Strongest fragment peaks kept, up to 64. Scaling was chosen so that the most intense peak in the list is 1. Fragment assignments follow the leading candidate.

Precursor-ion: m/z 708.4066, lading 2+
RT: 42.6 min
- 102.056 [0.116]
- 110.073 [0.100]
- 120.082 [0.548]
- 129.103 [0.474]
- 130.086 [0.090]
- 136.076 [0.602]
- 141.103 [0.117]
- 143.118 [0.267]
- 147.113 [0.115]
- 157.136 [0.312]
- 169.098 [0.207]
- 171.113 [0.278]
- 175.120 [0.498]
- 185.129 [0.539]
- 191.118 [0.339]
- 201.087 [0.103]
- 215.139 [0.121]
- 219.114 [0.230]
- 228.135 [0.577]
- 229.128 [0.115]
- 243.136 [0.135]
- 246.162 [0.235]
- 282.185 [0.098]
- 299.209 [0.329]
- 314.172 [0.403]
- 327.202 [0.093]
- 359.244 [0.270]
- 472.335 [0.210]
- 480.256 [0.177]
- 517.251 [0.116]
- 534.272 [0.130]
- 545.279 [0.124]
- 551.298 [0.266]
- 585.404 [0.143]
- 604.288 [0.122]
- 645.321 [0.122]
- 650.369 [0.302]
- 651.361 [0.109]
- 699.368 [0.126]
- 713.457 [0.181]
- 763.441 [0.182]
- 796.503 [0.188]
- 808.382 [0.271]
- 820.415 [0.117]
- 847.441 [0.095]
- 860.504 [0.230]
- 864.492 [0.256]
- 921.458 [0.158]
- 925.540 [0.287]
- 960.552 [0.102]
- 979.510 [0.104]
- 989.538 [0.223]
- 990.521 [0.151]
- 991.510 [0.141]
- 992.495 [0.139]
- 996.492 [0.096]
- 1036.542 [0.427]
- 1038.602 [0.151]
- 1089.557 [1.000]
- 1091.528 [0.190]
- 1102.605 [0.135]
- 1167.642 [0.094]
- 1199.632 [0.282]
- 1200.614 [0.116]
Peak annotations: 175.120 is y1 +R, 359.244 is y3 +LA, 585.404 is y5 +LL, 713.457 is y6 +Q, 860.504 is y7 +M[Oxidation], 989.538 is y8 +E, 185.129 is b2 +IA, 314.172 is b3 +E, 229.128 is y2-NH3, 796.503 is y7-CH4SO, 157.136 is a2, 102.056 is Imm-E
Candidate: IAELEM[Oxidation]QLLLAR - firm
Modified residues: oxidation on M6; Molecular formula: C62H110N16O19S; Monoisotopic mass: 1414.7854 Da; Error: +9.4 ppm; Protein match: Sterol 26-hydroxylase, mitochondrial (CYP27A1, Q02318); Protein positions: 481-492; Observed mass: 1414.799 Da; Residues the ladder does not order: I1-A2, L10-A11
Probable co-eluting peptide: AVGVPALGFSPMNR, 2+, precursor 708.38. Ions: 171.113 is b2, 228.135 is b3, 327.202 is b4, 604.288 is y5, 808.382 is y7, 921.458 is y8, 992.495 is y9, 1089.557 is y10

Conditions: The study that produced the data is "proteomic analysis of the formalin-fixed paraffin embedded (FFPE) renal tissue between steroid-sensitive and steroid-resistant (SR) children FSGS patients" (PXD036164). Source organism: Homo sapiens. Conditions of this sample: material: kidney biopsy, formalin-fixed paraffin-embedded; clinical group: focal segmental glomerulosclerosis (children). Digested with trypsin. The spectra come from Q Exactive HF, and fragmentation was by HCD.